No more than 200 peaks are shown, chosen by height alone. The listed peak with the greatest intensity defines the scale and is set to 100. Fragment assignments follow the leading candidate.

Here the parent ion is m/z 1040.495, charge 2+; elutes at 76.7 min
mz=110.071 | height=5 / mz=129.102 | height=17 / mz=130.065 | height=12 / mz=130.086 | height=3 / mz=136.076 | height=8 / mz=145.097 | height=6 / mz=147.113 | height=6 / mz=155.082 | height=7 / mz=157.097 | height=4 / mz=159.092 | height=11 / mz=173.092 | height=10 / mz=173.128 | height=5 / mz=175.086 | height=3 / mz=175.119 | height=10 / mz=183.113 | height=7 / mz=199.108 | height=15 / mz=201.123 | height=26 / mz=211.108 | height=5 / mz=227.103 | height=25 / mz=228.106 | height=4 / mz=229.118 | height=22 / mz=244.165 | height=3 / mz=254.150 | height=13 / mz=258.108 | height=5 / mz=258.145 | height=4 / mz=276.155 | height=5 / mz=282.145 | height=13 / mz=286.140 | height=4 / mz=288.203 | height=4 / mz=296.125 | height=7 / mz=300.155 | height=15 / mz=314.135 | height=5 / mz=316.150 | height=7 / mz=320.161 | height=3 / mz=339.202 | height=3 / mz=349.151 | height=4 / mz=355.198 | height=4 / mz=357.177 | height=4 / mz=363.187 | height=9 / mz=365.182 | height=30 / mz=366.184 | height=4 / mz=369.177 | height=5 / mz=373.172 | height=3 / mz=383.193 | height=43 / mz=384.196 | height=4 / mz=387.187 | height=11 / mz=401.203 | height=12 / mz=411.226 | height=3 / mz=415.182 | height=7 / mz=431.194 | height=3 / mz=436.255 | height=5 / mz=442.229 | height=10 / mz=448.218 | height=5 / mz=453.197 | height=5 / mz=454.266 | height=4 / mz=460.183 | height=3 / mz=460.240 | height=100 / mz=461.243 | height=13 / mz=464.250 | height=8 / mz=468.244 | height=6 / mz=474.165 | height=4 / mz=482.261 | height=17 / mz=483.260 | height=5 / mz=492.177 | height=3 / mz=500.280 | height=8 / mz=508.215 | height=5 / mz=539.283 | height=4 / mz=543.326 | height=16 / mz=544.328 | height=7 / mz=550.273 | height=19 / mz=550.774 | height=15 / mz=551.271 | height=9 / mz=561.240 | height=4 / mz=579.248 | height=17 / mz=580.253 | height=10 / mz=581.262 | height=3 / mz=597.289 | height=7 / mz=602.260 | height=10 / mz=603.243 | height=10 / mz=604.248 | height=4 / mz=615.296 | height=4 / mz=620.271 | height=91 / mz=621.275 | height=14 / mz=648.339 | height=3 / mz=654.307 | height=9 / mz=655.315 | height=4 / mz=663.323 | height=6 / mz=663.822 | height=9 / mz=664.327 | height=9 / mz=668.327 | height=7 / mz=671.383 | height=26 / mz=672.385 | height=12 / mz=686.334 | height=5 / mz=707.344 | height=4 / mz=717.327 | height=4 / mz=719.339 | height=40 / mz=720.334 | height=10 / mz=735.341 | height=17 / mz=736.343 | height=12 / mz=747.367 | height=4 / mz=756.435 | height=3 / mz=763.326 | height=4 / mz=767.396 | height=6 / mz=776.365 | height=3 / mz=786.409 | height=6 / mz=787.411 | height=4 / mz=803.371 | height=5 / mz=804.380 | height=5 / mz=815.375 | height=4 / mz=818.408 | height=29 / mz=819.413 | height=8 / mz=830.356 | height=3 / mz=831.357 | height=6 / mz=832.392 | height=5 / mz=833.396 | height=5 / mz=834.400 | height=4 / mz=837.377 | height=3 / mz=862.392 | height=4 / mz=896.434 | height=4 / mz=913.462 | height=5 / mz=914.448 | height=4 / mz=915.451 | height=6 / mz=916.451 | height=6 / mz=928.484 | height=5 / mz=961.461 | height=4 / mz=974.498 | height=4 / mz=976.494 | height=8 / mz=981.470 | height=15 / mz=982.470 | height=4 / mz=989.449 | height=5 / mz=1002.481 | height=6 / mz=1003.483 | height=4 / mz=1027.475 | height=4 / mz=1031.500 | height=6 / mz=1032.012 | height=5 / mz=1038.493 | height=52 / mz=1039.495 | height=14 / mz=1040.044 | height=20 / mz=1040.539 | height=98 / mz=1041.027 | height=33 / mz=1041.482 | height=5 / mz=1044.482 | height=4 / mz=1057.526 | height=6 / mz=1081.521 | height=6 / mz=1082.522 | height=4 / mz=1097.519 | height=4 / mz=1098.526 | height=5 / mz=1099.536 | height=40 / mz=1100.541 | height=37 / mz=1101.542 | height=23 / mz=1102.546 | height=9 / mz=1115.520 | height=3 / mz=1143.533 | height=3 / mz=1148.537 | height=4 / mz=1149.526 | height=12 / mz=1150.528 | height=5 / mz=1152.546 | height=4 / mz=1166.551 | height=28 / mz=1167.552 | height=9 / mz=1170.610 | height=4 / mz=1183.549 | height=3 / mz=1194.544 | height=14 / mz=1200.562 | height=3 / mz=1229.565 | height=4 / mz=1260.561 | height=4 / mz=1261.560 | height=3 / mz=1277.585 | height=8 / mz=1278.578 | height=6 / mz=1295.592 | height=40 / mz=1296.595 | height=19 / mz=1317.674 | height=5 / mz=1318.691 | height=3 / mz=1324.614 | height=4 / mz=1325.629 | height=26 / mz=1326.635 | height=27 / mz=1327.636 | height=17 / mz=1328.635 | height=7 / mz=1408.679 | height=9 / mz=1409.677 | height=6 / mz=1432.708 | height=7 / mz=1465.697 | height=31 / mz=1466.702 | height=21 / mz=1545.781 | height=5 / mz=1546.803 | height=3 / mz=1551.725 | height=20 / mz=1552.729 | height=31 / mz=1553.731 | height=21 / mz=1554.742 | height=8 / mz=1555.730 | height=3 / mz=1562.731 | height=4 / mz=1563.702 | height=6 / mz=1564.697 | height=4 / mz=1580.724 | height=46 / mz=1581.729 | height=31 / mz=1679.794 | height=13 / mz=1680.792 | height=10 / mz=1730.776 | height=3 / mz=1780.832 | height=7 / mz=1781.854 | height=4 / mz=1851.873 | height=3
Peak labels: 129.102: y(1)-H2O | 130.086: y(1)-NH3 | 136.076: Y immonium | 145.097: AT-CO internal | 147.113: y(1) | 155.082: AT-H2O internal | 173.092: AT internal | 201.123: a(2) | 211.108: b(2)-H2O | 229.118: b(2) | 258.108: EQ internal | 258.145: y(2)-H2O | 276.155: y(2) | 282.145: b(3)-H2O | 286.140: DGL internal | 296.125: PSE-H2O internal | 300.155: b(3) | 314.135: PSE internal | 316.150: TVD internal | 320.161: GYV internal | 349.151: QGY internal | 363.187: y(3) | 373.172: TVDG internal | 383.193: b(4)-H2O | 384.196: b(4)-H2O iso1 | 387.187: ATVD internal | 401.203: b(4) | 415.182: DGLE internal | 442.229: y(4)-H2O | 448.218: QGYV internal | 460.240: y(4) | 461.243: y(4) iso1 | 474.165: C(+57.02)PSE internal | 482.261: b(5)-H2O | 483.260: b(5)-H2O iso1 | 597.289: b(6)-H2O | 602.260: y(5)-H2O | 603.243: y(5)-NH3 | 604.248: y(5)-NH3 iso1 | 615.296: b(6) | 620.271: y(5) | 621.275: y(5) iso1 | 654.307: b(7)-H2O | 655.315: b(7)-H2O iso1 | 719.339: y(6) | 767.396: b(8)-H2O | 818.408: y(7) | 819.413: y(7) iso1 | 896.434: b(9)-H2O | 914.448: b(9) | 981.470: y(8) | 982.470: y(8) iso1 | 1031.500: precursor-H2O(2+) | 1038.493: y(9) | 1039.495: y(9) iso1 | 1081.521: b(11)-H2O | 1082.522: b(11)-H2O iso1 | 1099.536: b(11) | 1100.541: b(11) iso1 | 1101.542: b(11) iso2 | 1102.546: b(11) iso3 | 1148.537: y(10)-H2O | 1149.526: y(10)-NH3 | 1150.528: y(10)-NH3 iso1 | 1166.551: y(10) | 1167.552: y(10) iso1 | 1277.585: y(11)-H2O | 1278.578: y(11)-H2O iso1 | 1295.592: y(11) | 1296.595: y(11) iso1 | 1408.679: y(12) | 1409.677: y(12) iso1 | 1465.697: y(13) | 1466.702: y(13) iso1 | 1563.702: y(14)-NH3 | 1564.697: y(14)-NH3 iso1 | 1580.724: y(14) | 1581.729: y(14) iso1 | 1679.794: y(15) | 1680.792: y(15) iso1 | 1780.832: y(16) | 1851.873: y(17)
Likeliest peptide: EVATVDGLEQGYVVC(+57.02)PSEK (confidence 99%)
Mods: carbamidomethylation on C15 | Elemental formula: C89H142N22O33S | Matched intensity: 55% | Cleavages seen: 17 of 18 | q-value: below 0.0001 | Taxon: Mus musculus | Neutral mass: 2078.975 Da | Order taken from the database: E1-V2

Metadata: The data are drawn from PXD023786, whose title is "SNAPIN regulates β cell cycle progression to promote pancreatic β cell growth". Organism(s): Mus musculus. Experimental condition: strain: Min6; material: pancreatic beta cell line cells; treatment: anti-Flag pull-down; extract: Flag immunoprecipitation eluate. Protein digestion was performed with trypsin. Run on Orbitrap Fusion Lumos, fragmented with HCD.